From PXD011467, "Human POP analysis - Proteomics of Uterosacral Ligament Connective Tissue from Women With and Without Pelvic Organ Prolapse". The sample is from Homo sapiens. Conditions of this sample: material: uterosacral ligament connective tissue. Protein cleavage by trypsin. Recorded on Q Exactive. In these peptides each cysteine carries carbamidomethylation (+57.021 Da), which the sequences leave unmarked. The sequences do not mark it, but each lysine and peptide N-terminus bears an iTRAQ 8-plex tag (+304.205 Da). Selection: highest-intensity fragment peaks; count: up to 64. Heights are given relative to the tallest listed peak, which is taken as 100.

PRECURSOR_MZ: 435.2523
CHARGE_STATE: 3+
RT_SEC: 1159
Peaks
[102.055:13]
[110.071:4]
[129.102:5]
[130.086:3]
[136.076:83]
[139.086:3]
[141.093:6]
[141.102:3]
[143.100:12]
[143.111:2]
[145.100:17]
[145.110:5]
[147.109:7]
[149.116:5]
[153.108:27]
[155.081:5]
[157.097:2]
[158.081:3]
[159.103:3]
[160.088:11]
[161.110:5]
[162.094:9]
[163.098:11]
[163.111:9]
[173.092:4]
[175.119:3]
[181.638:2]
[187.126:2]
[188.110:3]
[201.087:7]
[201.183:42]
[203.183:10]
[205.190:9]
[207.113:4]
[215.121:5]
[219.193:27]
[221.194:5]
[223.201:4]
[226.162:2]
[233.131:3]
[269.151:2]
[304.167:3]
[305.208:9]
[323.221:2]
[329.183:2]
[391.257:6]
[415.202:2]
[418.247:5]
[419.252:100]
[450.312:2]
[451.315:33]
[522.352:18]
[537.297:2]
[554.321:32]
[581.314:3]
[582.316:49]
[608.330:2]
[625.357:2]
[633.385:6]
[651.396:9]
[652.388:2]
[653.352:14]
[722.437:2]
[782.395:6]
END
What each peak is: y1 +K (451.32) | y1(2+) (226.16) | y2 +A (522.35) | y3 +E (651.40) | y4 +A (722.44) | b2 +GG (419.25) | b3 +Y (582.32) | b4 +A (653.35) | b5 +E (782.40) | y3-H2O (633.39) | a2 (391.26) | a3 (554.32) | a4 (625.36) | internal AE-CO (173.09) | internal AE (201.09) | E immonium (102.06) | Y immonium (136.08) | intact tag (305.21)
Match: GGYAEAK [tentative, 40%]; alternatively GGYAAEK [doubtful, 35%]
Observed mass: 1302.735 Da